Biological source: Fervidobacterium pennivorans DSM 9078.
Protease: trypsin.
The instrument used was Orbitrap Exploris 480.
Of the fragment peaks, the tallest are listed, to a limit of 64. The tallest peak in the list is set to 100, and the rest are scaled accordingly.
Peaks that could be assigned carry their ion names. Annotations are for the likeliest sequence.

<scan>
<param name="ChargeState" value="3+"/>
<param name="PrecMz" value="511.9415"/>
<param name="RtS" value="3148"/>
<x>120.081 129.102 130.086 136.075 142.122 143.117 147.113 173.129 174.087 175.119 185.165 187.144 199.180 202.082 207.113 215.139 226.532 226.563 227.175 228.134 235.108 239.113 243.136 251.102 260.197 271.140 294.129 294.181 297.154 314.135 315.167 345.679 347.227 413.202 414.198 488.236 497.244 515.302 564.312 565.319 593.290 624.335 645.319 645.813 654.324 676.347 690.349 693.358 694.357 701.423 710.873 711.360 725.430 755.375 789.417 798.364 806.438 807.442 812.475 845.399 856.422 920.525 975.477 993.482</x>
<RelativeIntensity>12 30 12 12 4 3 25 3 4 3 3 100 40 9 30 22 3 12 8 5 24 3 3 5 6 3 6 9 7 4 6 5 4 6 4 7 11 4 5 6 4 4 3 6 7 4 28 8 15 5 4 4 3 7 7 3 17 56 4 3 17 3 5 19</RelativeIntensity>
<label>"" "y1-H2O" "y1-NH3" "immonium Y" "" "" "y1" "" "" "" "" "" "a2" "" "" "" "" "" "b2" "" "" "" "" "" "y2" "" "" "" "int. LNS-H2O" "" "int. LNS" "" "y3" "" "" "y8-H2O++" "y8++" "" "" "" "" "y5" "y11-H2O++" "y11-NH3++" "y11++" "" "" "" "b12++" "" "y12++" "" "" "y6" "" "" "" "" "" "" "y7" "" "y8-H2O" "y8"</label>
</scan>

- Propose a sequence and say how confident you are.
  LLNSIHTMNYSLK (confident)

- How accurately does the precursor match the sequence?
  The deviation from the calculated m/z of 511.9413 is +0.4 ppm.